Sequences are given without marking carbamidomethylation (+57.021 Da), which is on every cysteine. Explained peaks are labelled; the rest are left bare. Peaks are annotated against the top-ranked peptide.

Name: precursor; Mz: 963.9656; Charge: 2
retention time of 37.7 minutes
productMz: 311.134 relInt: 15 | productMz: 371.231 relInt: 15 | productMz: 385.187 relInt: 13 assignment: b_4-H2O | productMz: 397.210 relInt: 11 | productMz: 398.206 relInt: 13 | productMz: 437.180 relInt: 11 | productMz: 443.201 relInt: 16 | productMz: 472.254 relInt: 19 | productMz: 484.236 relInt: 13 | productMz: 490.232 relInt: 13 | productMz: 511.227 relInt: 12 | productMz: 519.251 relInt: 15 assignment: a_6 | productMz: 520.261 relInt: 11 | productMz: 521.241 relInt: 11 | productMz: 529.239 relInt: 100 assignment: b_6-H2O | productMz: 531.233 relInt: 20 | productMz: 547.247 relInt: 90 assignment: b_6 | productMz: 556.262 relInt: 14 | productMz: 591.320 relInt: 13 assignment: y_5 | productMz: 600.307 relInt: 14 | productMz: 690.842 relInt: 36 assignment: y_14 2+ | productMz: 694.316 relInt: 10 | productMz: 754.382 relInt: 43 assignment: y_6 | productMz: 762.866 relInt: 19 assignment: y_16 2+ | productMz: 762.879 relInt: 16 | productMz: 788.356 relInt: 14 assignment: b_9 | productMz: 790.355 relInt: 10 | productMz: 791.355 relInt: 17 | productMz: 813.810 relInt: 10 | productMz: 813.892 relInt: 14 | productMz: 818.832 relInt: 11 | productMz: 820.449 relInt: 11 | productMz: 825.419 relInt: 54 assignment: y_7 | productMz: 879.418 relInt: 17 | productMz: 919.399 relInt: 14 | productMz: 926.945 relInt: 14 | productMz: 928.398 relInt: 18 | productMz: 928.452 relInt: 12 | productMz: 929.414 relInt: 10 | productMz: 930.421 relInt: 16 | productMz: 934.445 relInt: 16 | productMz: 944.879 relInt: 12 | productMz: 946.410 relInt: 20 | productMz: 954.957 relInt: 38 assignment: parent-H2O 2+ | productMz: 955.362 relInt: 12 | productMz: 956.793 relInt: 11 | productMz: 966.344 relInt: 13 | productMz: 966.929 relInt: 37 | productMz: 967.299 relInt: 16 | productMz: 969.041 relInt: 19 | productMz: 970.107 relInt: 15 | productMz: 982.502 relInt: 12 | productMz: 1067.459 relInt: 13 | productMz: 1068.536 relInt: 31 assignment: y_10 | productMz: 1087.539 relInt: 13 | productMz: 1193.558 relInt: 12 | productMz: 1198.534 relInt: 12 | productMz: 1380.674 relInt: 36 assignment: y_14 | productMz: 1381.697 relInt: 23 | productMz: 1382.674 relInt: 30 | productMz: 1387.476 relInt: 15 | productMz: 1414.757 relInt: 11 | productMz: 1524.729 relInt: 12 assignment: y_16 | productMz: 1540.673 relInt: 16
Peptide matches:
- LGMTGSPSGASGVAYGYPVR - highly likely
Molecular formula: C84H131N23O27S | Mass error: -7.2 ppm | Share of listed intensity explained: 41% | Neutral mass: 1925.917 Da

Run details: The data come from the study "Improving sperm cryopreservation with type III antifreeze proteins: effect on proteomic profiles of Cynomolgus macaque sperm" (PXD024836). Experimental condition: organism: Macaca fascicularis; material: sperm. The proteins had been digested by trypsin. The spectra were recorded on timsTOF Pro.